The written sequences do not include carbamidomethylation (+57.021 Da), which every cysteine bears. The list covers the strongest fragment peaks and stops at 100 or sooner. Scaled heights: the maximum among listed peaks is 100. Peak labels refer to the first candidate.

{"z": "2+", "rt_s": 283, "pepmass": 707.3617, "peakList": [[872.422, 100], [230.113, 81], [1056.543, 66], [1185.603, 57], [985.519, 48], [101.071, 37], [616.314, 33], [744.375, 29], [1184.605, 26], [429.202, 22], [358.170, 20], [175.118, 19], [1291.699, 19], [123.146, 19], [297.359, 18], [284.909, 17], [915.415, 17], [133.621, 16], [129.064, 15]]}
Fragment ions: 175.12 y1, 616.31 y5, 744.38 y6, 872.42 y7, 985.52 y8, 1056.54 y9, 1184.61 y10, 230.11 b2, 358.17 b3, 429.20 b4, 101.07 immonium Q
Sequence: TQQAIQQGQQQR (0.99)
Mods: none | Monoisotopic mass: 1412.7120 Da | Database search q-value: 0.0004 | Measured neutral mass: 1412.709 Da | Residues whose order the peaks leave open: T1-Q2, G8-Q11

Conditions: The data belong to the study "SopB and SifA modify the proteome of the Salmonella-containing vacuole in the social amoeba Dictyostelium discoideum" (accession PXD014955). The study covers Dictyostelium discoideum and Salmonella enterica subsp. enterica serovar Typhimurium str. 14028S. Sample conditions: fraction: gel slice 3. Digestion was done with trypsin. Mass spectrometer: Q Exactive. Fragmentation method: HCD.